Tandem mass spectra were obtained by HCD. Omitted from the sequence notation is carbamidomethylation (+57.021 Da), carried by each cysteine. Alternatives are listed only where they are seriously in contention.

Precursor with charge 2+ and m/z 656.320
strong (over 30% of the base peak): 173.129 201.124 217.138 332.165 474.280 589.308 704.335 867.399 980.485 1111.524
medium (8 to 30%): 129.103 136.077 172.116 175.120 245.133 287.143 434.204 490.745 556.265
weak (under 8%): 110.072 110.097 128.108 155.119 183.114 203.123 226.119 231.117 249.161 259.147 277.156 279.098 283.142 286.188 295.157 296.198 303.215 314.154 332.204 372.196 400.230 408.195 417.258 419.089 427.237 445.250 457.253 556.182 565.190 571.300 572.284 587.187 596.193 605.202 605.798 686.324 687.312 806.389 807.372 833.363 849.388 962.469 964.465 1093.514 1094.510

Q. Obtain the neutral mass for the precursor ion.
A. The calculation (m/z − 1.00728) × 2 returns 1310.625 Da.

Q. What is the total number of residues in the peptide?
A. Residues: 11.

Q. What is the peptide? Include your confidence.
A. TVMLYDDGNKR
Assignment confidence: strong
Close rivals: none found

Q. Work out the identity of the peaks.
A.
y1 +R	175.12
y2 +K	303.22
y3 +N	417.26
y4 +G	474.28
y5 +D	589.31
y5 2+	295.16
y6 +D	704.34
y7 +Y	867.40
y7 2+	434.20
y8 +L	980.49
y8 2+	490.75
y9 +M	1111.52
y9 2+	556.27
y10 2+ +V	605.80
b2 +TV	201.12
b3 +M	332.17
b4 +L	445.25
y2-NH3	286.19
y3-NH3	400.23
y4-NH3	457.25
y5-H2O	571.30
y5-NH3	572.28
y6-H2O	686.32
y6-NH3	687.31
y7-H2O	849.39
y8-H2O	962.47
y9-H2O	1093.51
b2-H2O	183.11
b3-H2O	314.15
b4-H2O	427.24
a2	173.13
internal-VM-CO	203.12
internal-ML-CO	217.14
internal-VM	231.12
internal-ML	245.13
internal-LY-CO	249.16
internal-LY	277.16
internal-YD	279.10
internal-MLY	408.20
immonium Y	136.08

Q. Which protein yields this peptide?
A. Vasodilator-stimulated phosphoprotein (VASP, P50552), residues 12 to 22.

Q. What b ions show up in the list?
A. b2, b3 and b4.

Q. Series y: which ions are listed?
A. y1, y2, y3, y4, y5, y6, y7, y8, y9 and y10.